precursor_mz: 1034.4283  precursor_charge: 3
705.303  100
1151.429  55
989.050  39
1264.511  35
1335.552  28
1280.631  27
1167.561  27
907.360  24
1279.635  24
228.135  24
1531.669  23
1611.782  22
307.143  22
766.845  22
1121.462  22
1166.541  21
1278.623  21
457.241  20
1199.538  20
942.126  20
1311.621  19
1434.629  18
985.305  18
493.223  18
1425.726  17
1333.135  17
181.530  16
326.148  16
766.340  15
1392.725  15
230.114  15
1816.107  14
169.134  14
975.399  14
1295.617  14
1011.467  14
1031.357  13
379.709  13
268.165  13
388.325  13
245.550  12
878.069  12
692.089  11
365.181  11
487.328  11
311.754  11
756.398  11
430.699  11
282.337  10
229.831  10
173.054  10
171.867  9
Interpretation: EALDTEEGEFMAC[+57.0215]SPVALDESDPDWC[+57.0215]K, probability 90%
Modified residues: carbamidomethylation on C13 and carbamidomethylation on C26
Molecular formula: C130H193N31O51S3
Calculated mass: 3100.2624 Da
Intensity explained: 38%
Cleavages seen: 10 of 26
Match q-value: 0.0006
Taxon: Homo sapiens
Residues whose order the peaks leave open: E1-F10, M11-S14, D19-E20, S21-D22, P23-D24, C26-K27
Identified fragments: [(705.303, "y5"), (1151.429, "y9"), (1264.511, "y10"), (1335.552, "y11"), (907.360, "y7"), (1531.669, "y13"), (307.143, "y2"), (766.845, "y13 2+ isotope"), (1121.462, "b10"), (1434.629, "y12"), (493.223, "y3"), (766.340, "y13 2+"), (268.165, "int PVA")]

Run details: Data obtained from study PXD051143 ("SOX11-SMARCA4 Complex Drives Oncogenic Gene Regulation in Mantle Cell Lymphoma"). Species sampled: Homo sapiens. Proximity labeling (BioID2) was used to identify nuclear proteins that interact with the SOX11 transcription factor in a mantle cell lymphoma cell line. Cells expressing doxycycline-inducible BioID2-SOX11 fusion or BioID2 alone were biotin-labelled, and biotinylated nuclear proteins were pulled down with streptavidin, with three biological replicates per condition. Recorded for this sample: strain: JVM2; material: nuclear protein extract; genotype: BioID2-SOX11 fusion; treatment: doxycycline 0.1 ug/mL and biotin 50 uM; time: 24 h; extract: streptavidin pull-down of biotinylated proteins. Protease used: trypsin. For these measurements the instrument was Orbitrap Fusion Lumos and fragmentation was done by HCD.